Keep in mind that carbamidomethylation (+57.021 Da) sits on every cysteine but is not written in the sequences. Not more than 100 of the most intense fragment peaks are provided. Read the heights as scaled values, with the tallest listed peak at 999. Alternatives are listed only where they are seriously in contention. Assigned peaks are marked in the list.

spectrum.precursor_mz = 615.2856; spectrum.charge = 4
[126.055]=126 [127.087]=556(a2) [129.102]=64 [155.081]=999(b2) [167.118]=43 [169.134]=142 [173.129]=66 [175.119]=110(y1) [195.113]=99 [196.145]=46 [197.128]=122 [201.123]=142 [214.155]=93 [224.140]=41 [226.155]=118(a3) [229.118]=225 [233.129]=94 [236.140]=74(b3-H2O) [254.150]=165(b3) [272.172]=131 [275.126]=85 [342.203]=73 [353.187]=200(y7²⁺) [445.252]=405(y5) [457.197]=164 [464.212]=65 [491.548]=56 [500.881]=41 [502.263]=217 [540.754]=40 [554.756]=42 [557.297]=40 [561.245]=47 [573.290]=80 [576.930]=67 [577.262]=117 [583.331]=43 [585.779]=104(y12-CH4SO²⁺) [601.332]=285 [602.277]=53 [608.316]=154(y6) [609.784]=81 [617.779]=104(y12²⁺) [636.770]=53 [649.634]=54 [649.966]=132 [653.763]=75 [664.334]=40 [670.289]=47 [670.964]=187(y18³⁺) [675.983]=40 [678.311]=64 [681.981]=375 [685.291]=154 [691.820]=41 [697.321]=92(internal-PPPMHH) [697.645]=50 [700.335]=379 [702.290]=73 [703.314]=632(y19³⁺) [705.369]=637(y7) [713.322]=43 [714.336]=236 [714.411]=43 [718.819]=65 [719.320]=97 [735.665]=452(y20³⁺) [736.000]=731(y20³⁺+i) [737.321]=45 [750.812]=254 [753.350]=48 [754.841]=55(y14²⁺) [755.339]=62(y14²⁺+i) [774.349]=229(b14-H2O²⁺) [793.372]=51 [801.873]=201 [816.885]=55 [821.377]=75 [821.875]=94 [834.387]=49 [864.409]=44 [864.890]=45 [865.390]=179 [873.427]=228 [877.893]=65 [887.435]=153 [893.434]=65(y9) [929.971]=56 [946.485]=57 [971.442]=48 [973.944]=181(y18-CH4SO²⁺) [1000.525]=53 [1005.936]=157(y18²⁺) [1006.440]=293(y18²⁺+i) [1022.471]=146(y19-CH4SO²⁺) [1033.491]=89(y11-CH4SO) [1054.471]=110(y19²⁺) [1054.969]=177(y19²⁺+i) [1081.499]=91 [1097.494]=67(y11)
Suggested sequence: GPVPPPMHHHHHGM[Oxidation]GMPYGGVGR
Probability correct: 0.55
Not ruled out: GPVPPPM[Oxidation]HHHHHGMGMPYGGVGR [0.35]; GPVPPPMHHHHHGMGM[Oxidation]PYGGVGR [0.10]
Precursor neutral mass: 2457.113 Da

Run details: Digested with trypsin. The mass spectrometer used for acquisition was Orbitrap Fusion.